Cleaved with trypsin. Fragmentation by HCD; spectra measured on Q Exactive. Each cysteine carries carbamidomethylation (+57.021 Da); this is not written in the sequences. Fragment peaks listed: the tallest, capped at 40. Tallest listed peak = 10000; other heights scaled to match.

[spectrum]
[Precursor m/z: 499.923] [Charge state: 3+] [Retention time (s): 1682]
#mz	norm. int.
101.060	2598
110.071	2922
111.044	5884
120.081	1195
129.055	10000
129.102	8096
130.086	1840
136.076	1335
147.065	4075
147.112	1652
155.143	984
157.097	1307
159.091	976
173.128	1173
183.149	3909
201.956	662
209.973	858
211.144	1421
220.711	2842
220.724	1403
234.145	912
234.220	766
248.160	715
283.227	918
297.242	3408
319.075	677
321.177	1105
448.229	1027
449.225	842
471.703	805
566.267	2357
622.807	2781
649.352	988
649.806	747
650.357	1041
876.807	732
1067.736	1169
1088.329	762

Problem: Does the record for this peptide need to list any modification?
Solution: No.

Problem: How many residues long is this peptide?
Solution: Residues: 15.

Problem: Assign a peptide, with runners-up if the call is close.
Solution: GVPLTDEHGSAISSK (very high)

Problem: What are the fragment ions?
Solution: {"y(1)": 147.112, "y(2)": 234.145, "y(3)": 321.177, "y(7)": 649.352, "y(11) 2+": 566.267, "y(12) 2+": 622.807, "b(2)": 157.097, "y(1)-NH3": 130.086, "y(9)-H2O 2+": 449.225, "a(2)": 129.102, "Imm-H": 110.071}

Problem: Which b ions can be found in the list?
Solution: b2.

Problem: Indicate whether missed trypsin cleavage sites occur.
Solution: None.